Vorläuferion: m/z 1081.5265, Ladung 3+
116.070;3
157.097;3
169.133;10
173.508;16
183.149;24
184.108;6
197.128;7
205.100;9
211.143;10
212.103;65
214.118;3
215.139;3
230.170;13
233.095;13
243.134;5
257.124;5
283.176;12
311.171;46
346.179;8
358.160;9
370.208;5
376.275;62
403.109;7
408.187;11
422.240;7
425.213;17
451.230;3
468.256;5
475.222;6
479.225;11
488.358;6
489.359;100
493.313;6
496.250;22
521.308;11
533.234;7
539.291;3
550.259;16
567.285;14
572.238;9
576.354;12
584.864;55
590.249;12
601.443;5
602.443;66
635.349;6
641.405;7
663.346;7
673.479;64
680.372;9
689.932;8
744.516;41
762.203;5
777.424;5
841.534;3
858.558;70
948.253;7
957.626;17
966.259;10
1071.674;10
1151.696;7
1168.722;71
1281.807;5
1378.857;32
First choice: TMLEDLGM[Oxidation]DDEGDDDPVPLPNVNAAILK[TMT6plex] (likely, 80%) or TMLEDLGMDDEGDDDP[Oxidation]VPLPNVNAAILK[TMT6plex] (unlikely, 15%)
Protein match: S-phase kinase-associated protein 1 (SKP1, P63208) | Observed mass: 3241.558 Da
Explained peaks (best match): internal PV-CO = 169.133; internal PL-CO = 183.149; internal PN-CO = 184.108; internal PV = 197.128; a2 = 205.100; internal PL = 211.143; internal PN = 212.103; internal NV = 214.118; internal LE-CO = 215.139; tag ion = 230.170; b2 = 233.095; internal LE = 243.134; internal NAA = 257.124; internal PNV = 311.171; b3 = 346.179; internal LED = 358.160; internal NAAI = 370.208; y1 = 376.275; internal GDDD = 403.109; internal PLPN = 422.240; internal PNVN = 425.213; b4 = 475.222; y2 = 489.359; internal PNVNA = 496.250; internal PLPNV = 521.308; internal PNVNAA = 567.285; b5-H2O = 572.238; y9-NH3^2+ = 576.354; y9^2+ = 584.864; b5 = 590.249; y3 = 602.443; internal PLPNVN = 635.349; y10^2+ = 641.405; y4 = 673.479; y11^2+ = 689.932; y5 = 744.516; y6-NH3 = 841.534; y6 = 858.558; y7 = 957.626; y8 = 1071.674; y9-NH3 = 1151.696; y9 = 1168.722; y10 = 1281.807; y11 = 1378.857

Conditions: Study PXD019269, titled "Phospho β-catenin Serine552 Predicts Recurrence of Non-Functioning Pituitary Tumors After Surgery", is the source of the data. Biological source: Homo sapiens. The sample: material: pituitary tumour tissue; clinical group: non-functioning pituitary tumour; extract: TiO2 phosphopeptide enrichment; tmt channels: non-invasive/non-recurrent (126), invasive (127, 129), recurrent (130); fraction: bRPLC fraction 12. The peptides come from proteins digested with trypsin. Fragmentation was carried out by HCD, with LTQ Orbitrap as the instrument.